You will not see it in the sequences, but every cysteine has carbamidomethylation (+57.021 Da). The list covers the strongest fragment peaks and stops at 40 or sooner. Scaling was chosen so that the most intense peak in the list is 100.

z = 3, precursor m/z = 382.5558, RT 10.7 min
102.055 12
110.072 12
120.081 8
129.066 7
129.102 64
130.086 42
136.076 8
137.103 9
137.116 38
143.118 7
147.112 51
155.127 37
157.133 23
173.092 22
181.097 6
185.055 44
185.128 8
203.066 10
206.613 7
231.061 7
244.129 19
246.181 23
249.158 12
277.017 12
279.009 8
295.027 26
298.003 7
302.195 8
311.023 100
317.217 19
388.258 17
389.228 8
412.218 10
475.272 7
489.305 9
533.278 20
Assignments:
  147.112 y1 +K
  246.181 y2 +V
  317.217 y3 +A
  388.258 y4 +A
  489.305 y5 +T
  129.102 b2++ +KK
  130.086 y1-NH3
  412.218 b4-NH3
  206.613 b4-NH3++
  244.129 int(TAA)
Best hit: KKGDLDTAAVK (confidence 0.99)
Cleavages seen: 6 of 10; Protein: DNA topoisomerase 2-beta (TOP2B, Q02880)

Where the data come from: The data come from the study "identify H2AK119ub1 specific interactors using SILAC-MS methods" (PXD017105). In terms of species, the sample is from Homo sapiens. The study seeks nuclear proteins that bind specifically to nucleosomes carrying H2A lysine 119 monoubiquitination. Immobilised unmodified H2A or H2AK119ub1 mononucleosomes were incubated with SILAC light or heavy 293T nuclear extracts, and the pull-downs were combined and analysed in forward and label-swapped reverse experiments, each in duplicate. Recorded for this sample: strain: HEK293T; material: nuclear extract pull-down; extract: mononucleosome pull-down, in-gel digest; bait: H2AK119ub1 mononucleosome and unmodified H2A mononucleosome mixed. The sample was digested using trypsin. Instrument: Q Exactive, HCD.